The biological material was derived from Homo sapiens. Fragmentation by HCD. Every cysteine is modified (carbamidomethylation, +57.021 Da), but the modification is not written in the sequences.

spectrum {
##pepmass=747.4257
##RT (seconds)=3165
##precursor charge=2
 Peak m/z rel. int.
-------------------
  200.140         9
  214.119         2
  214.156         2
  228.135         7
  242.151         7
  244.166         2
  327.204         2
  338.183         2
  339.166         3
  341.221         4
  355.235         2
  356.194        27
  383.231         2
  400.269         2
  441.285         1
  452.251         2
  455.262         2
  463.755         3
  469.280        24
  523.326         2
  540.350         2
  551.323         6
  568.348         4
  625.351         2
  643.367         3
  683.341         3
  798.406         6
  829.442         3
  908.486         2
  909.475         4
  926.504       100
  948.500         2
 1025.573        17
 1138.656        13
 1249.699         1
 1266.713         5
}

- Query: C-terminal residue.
  The residue is lysine (K).

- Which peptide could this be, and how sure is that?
  1) NLQLVPWGWRPK	99%

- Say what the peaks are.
  244.166: y2, 400.269: y3, 643.367: y5, 926.504: y7, 463.755: y7++, 1025.573: y8, 1138.656: y9, 1266.713: y10, 228.135: b2, 356.194: b3, 469.280: b4, 568.348: b5, 909.475: y7-NH3, 1249.699: y10-NH3, 625.351: y10-NH3++, 338.183: b3-H2O, 339.166: b3-NH3, 452.251: b4-NH3, 551.323: b5-NH3, 200.140: a2, 441.285: a4, 540.350: a5, 214.156: internal LQ-CO, 242.151: internal LQ, 341.221: internal QLV, 355.235: internal LQL, 683.341: internal PWGWR

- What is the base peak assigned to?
  The annotation at m/z 926.504 is y7, which stands for the last 7 residues (PWGWRPK), charge 1+.

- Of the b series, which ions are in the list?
  b2, b3, b4 and b5.